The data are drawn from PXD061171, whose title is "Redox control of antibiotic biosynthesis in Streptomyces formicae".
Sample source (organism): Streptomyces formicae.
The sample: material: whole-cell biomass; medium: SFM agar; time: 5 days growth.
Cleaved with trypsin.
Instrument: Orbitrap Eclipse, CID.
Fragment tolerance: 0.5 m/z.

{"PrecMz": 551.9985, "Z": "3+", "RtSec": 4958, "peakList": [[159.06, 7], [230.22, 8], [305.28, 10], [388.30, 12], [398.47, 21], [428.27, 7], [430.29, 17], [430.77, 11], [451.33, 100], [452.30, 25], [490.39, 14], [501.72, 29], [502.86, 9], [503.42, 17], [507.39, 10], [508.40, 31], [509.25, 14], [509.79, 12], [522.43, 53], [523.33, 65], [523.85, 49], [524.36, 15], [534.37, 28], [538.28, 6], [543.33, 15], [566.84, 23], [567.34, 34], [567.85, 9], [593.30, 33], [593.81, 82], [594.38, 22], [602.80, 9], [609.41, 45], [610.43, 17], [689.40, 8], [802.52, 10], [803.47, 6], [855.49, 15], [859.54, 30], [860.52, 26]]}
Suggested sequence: [+304.2071]-IAAELGWSAK[+304.2071]
Match probability: 99%
PTMs: a TMTpro tag on the N-terminus and a TMTpro tag on K10
Bond coverage: 6 of 9
Protein's organism: Streptomyces formicae
Ion assignments:
m/z 159.06: immonium W
m/z 305.28: y3²⁺
m/z 398.47: y4²⁺
m/z 430.29: b6²⁺
m/z 451.33: y1
m/z 452.30: y1 13C
m/z 522.43: y2
m/z 523.33: b7²⁺
m/z 566.84: b8²⁺
m/z 593.30: b9-H2O²⁺
m/z 602.80: b9²⁺
m/z 609.41: y3
m/z 610.43: y3 13C
m/z 689.40: b4
m/z 802.52: b5
m/z 803.47: b5 13C
m/z 859.54: b6